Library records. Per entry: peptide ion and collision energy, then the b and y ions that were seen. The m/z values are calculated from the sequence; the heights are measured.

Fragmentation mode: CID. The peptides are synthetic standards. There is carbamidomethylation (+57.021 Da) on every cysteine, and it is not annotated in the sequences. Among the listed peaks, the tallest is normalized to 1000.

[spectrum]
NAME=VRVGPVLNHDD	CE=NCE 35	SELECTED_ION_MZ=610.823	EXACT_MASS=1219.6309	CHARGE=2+
#mz|INTENSITY|Ion
249.072|22|y2
255.163|22|b5^2+
256.177|89|b2
355.245|378|b3
356.667|89|y6^2+
386.131|222|y3
405.193|33|y7^2+
412.267|89|b4
433.704|11|y8^2+
483.238|144|y9^2+
486.791|544|b9^2+
500.174|222|y4
509.319|56|b5
544.304|1000|b10^2+
561.289|467|y10^2+
712.326|33|y6
721.472|400|b7
809.379|89|y7
835.515|478|b8
866.400|67|y8
965.469|78|y9
972.574|44|b9

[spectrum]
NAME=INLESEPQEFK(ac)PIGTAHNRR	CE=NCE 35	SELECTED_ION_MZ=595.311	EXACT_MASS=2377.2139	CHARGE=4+
#mz|INTENSITY|Ion
228.134|50|b2
341.218|60|b3
397.895|30|y10^3+
406.218|30|y7^2+
446.918|130|y11^3+
462.760|10|y8^2+
470.261|90|b4
489.932|70|y12^3+
511.286|520|y9^2+
557.293|40|b5
564.969|1000|y14^3+
582.322|20|y4
607.983|20|y15^3+
636.994|70|y16^3+
669.873|550|y11^2+
679.335|110|b11^2+
680.008|60|y17^3+
686.336|210|b6
717.703|290|y18^3+
734.394|430|y12^2+
735.375|90|b19^3+
755.717|30|y19^3+
783.388|20|b7
784.404|10|b13^2+
798.424|60|y13^2+
812.914|20|b14^2+
846.950|60|y14^2+
911.447|40|b8
954.987|10|y16^2+
1019.509|10|y17^2+
1040.490|40|b9
1187.558|20|b10

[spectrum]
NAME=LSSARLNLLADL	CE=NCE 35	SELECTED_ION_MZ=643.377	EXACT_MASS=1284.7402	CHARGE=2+
#mz|INTENSITY|Ion
201.123|40|b2
247.129|160|y2
288.155|10|b3
318.166|120|y3
359.193|20|b4
428.256|60|b8^2+
431.250|160|y4
464.285|60|y8^2+
484.798|200|b9^2+
499.803|10|y9^2+
515.294|90|b5
520.317|380|b10^2+
543.319|50|y10^2+
544.334|90|y5
577.830|1000|b11^2+
586.835|150|y11^2+
628.378|140|b6
658.377|30|y6
742.421|150|b7
771.461|80|y7
855.505|460|b8
927.562|90|y8
968.589|550|b9
998.599|20|y9
1039.626|450|b10
1085.631|40|y10
1154.653|70|b11
1172.663|10|y11

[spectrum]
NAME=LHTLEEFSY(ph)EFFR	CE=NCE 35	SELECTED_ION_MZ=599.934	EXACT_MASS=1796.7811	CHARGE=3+
#mz|INTENSITY|Ion
175.119|50|y1
176.603|30|b3^2+
233.145|30|b4^2+
235.132|40|y3^2+
251.150|30|b2
297.666|30|b5^2+
299.653|30|y4^2+
322.187|200|y2
352.198|30|b3
362.187|180|b6^2+
421.168|20|y5^2+
435.721|340|b7^2+
465.282|1000|b4
469.256|460|y3
479.237|280|b8^2+
538.218|420|y7^2+
594.325|20|b5
665.274|220|b10^2+
667.260|60|y9^2+
723.367|300|b6
738.808|210|b11^2+
774.326|70|y11^2+
812.342|230|b12^2+
841.328|470|y5
842.856|270|y12^2+
870.436|270|b7
928.360|280|y6
957.468|40|b8
1075.428|20|y7
1329.540|30|b10

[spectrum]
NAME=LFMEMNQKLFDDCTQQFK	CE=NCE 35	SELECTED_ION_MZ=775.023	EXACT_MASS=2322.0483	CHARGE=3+
#mz|INTENSITY|Ion
261.160|80|b2
294.181|20|y2
392.200|30|b3
422.240|20|y3
463.705|10|y7^2+
511.744|10|b8^2+
521.243|50|b4
550.298|30|y4
568.286|20|b9^2+
594.753|90|y9^2+
641.820|20|b10^2+
651.346|130|y5
652.283|50|b5
699.333|40|b11^2+
715.343|10|y11^2+
756.847|60|b12^2+
766.326|20|b6
811.377|50|y6
836.862|100|b13^2+
901.914|120|y14^2+
926.404|80|y7
951.415|20|b15^2+
966.435|100|y15^2+
1015.444|40|b16^2+
1022.480|80|b8
1031.955|1000|y16^2+
1041.431|130|y8
1088.979|40|b17^2+
1105.489|90|y17^2+
1135.564|40|b9
1188.499|70|y9
1282.632|20|b10

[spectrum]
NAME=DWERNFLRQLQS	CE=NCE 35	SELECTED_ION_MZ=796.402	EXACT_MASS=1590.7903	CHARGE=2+
#mz|INTENSITY|Ion
559.281|30|b8^2+
581.328|110|y9^2+
587.257|20|b4
623.310|30|b9^2+
631.352|30|y5
645.849|20|y10^2+
679.852|110|b10^2+
701.300|20|b5
738.889|1000|y11^2+
743.881|80|b11^2+
744.436|90|y6
848.369|20|b6
891.505|20|y7
961.453|40|b7
1005.548|40|y8
1117.554|20|b8

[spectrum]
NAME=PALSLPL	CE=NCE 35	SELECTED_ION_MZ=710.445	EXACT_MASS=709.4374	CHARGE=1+
#mz|INTENSITY|Ion
229.155|30|y2
282.181|60|b3
342.239|10|y3
369.213|130|b4
482.297|1000|b5
579.350|30|b6

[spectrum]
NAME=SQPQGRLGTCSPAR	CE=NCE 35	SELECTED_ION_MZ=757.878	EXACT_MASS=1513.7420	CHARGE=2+
#mz|INTENSITY|Ion
216.098|10|b2
343.209|100|y3
374.674|10|y7^2+
412.722|30|b8^2+
430.241|60|y4
431.216|40|y8^2+
463.246|40|b9^2+
498.231|20|b5
509.267|30|y9^2+
537.777|30|y10^2+
586.777|140|b11^2+
590.271|50|y5
601.807|60|y11^2+
635.304|20|b12^2+
650.333|430|y12^2+
654.332|160|b6
670.822|30|b13^2+
691.319|80|y6
714.362|190|y13^2+
748.341|1000|y7
824.437|50|b8
861.425|360|y8
925.485|40|b9
1017.526|20|y9
1074.547|50|y10
1085.516|40|b10
1172.548|60|b11
1299.659|70|y12
1340.638|160|b13

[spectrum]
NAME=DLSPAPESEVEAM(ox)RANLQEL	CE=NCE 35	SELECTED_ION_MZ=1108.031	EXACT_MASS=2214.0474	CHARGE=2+
#mz|INTENSITY|Ion
389.203|30|y3
484.240|20|b5
502.287|30|y4
616.330|30|y5
687.367|40|y6
709.851|10|y12^2+
710.336|30|b7
797.368|30|b8
800.370|50|b15^2+
843.468|90|y7
857.391|60|b16^2+
866.415|360|y15^2+
901.933|30|y16^2+
913.933|50|b17^2+
926.410|50|b9
950.459|1000|y17^2+
977.962|270|b18^2+
990.504|70|y8
993.975|710|y18^2+
1025.479|120|b10
1042.484|710|b19^2+
1050.518|440|y19^2+
1061.541|120|y9
1154.521|40|b11
1190.583|150|y10
1225.558|30|b12
1289.652|50|y11
1372.594|50|b13
1418.694|30|y12
1505.726|70|y13
1528.695|30|b14
1599.732|80|b15
1713.775|70|b16
1731.822|90|y15
1826.859|70|b17

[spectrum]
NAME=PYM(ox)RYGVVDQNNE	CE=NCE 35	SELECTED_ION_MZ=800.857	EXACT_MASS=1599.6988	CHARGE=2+
#mz|INTENSITY|Ion
262.103|32|y2
376.146|97|y3
408.159|54|b3
442.210|43|b7^2+
491.744|21|b8^2+
504.205|161|y4
549.258|54|b9^2+
564.260|129|b4
597.281|21|y10^2+
613.287|97|b10^2+
619.232|204|y5
670.309|226|b11^2+
670.799|65|y11^2+
718.300|376|y6
727.323|505|b5
752.330|118|y12^2+
784.345|215|b6
817.369|21|y7
874.390|97|y8
883.413|462|b7
982.482|1000|b8
1037.453|43|y9
1097.508|624|b9
1193.555|86|y10
1225.567|172|b10
1339.610|65|b11
1340.590|129|y11

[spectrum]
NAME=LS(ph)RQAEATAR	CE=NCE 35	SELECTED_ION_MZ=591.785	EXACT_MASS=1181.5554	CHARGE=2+
#mz|INTENSITY|Ion
175.119|20|y1
246.156|30|y2
347.204|50|y3
418.241|610|y4
437.191|30|b3
451.744|680|y8^2+
469.211|90|b8^2+
535.243|1000|y9^2+
547.283|120|y5
565.249|80|b4
618.321|50|y6
636.286|40|b5
746.379|270|y7
765.329|130|b6
836.366|20|b7
937.414|30|b8
1008.451|40|b9